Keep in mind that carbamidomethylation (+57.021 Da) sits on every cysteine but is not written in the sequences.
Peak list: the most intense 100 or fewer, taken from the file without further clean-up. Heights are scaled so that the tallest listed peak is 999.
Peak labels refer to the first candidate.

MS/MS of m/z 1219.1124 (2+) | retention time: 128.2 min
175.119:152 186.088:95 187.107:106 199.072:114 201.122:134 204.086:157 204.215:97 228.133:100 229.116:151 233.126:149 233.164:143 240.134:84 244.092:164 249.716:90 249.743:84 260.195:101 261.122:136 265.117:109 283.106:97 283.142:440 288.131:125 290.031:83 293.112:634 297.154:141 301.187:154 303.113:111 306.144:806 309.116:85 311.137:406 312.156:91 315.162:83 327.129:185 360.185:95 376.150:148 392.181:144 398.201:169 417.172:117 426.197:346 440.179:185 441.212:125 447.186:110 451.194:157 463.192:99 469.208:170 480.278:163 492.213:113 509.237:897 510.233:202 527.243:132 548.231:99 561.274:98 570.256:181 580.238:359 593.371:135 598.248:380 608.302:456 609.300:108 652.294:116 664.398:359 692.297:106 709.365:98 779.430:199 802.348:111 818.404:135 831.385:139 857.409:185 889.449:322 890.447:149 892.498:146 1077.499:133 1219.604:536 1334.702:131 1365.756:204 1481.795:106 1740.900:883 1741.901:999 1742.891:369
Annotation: {"260.20": "y2", "480.28": "y4", "593.37": "y5", "664.40": "y6", "779.43": "y7", "892.50": "y8", "1365.76": "y13", "1740.90": "y16", "306.14": "b3", "469.21": "b4", "598.25": "b5", "288.13": "b3-H2O", "451.19": "b4-H2O", "580.24": "b5-H2O", "441.21": "a4", "570.26": "a5", "376.15": "int PYD", "392.18": "int YEV", "440.18": "int FYE", "447.19": "int PYDA", "548.23": "int PYDAT", "1741.90": "y16 isotope", "1742.89": "y16 2nd isotope"}
Potential peptides: {"SAFYEVPYDATTSLLDALGYIK": "99%"}
Modified residues: none | Mass error: +0.1 ppm | Intensity explained: 40% | Backbone bonds with an ion: 11 of 21 | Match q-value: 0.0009 | Observed mass: 2436.210 Da | Cleavage: one end was not made by the enzyme

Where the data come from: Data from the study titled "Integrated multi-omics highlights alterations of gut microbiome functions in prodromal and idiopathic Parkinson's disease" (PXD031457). The proteins were cleaved with trypsin. Spectrometer: Q Exactive HF.